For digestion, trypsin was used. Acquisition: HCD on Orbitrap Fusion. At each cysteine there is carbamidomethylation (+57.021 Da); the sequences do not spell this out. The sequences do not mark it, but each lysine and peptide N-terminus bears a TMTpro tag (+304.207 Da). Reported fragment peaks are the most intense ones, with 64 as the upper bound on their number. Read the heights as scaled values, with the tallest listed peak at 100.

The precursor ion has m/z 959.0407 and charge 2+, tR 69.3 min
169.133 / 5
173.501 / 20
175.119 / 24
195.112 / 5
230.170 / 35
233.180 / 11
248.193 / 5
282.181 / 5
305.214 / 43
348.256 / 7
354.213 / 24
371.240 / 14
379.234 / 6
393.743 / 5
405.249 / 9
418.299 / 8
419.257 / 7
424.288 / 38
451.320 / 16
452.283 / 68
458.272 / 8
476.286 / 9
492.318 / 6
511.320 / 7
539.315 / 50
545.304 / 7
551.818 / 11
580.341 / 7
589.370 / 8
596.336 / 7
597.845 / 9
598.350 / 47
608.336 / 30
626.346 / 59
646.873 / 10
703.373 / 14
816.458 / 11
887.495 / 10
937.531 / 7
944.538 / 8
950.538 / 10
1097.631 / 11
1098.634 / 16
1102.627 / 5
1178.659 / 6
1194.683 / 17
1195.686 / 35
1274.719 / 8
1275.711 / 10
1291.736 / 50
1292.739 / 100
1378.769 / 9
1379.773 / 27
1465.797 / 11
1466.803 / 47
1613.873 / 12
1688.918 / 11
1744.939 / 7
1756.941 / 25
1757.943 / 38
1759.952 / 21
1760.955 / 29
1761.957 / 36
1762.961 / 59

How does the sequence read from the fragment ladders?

The precursor ion at m/z 959.0407 carries charge 2+, so its neutral mass is 1916.067 Da.

y fragments, read from the C-terminus, starting with one water and one proton (19.018):
y1 175.119: +156.101 = R
y3 371.240: +196.121 = a mass that would fit P + V
y4 458.272: +87.032 = S
y5 545.304: +87.032 = S
y7 703.373: +158.069 = a mass that would fit A + S, or G + T
y8 816.458: +113.085 = L/I
y9 887.495: +71.037 = A
y11 1097.631: +210.136 = a mass that would fit L/I + P
y12 1194.683: +97.052 = P
y13 1291.736: +97.053 = P
y14 1378.769: +87.033 = S
y15 1465.797: +87.028 = S
Delta (MH+ - last y): 451.28 = F with the terminal +304.21

The b ladder begins at 1.007 (a proton) and is read from the N-terminus:
b1 452.283: +451.276 = F with the terminal +304.21
b2 539.315: +87.032 = S
b3 626.346: +87.031 = S

These steps get as far as FSSPP[210.136]AL[158.069]SS[196.121]R, leaving the gaps open. I and L are not distinguished.

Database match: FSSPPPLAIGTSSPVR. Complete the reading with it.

PL weighs 210.137, for the gap of 210.136.
GT weighs 158.069, for the gap of 158.069.
PV weighs 196.121, for the gap of 196.121.
Total: 1916.069 Da calculated, 1916.067 Da from the precursor.

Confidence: near certain
Ion assignments: y1 at 175.119, y3 at 371.240, y4 at 458.272, y5 at 545.304, y7 at 703.373, y8 at 816.458, y9 at 887.495, y11 at 1097.631, y12 at 1194.683, y12^2+ at 597.845, y13 at 1291.736, y14 at 1378.769, y15 at 1465.797, b1 at 452.283, b2 at 539.315, b3 at 626.346, y3-17 at 354.213, y13-17 at 1274.719, b3-18 at 608.336, a1 at 424.288, a2 at 511.320, a3 at 598.350, internal-PP at 195.112, internal-PLA at 282.181, internal-PPLA at 379.234, internal-PPPL at 405.249, internal-PPPLA at 476.286, internal-PPLAI at 492.318, internal-PPPLAI at 589.370, cleaved tag at 305.214